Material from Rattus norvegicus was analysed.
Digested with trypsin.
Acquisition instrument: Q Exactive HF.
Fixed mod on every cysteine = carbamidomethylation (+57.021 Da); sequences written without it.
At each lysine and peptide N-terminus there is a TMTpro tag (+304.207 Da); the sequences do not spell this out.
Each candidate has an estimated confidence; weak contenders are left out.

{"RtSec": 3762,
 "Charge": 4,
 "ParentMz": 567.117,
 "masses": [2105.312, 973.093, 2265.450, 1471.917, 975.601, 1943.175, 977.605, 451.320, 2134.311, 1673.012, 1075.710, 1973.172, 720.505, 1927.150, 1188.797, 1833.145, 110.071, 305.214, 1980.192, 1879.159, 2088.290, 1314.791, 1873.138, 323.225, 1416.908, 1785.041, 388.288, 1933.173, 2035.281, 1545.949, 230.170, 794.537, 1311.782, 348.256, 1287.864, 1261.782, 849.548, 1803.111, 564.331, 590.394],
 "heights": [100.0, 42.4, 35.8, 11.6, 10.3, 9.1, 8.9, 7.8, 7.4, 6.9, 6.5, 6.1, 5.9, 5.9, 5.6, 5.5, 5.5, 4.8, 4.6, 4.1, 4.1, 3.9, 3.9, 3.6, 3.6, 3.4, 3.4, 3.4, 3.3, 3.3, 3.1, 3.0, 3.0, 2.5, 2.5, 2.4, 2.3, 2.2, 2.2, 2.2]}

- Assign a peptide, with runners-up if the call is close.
  - GKPLALVEEIRK (confidence 0.99)

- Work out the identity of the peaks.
  305.214: cleaved tag
451.320: y1
590.394: y2-NH3
720.505: y3
794.537: b2
849.548: y4
1075.710: b5
1188.797: b6
1261.782: y8
1287.864: b7
1416.908: b8
1471.917: y10
1545.949: b9
2265.450: parent

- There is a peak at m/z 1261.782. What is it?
  What appears at m/z 1261.782 is y8, namely the last 8 residues (ALVEEIRK), charge 1+.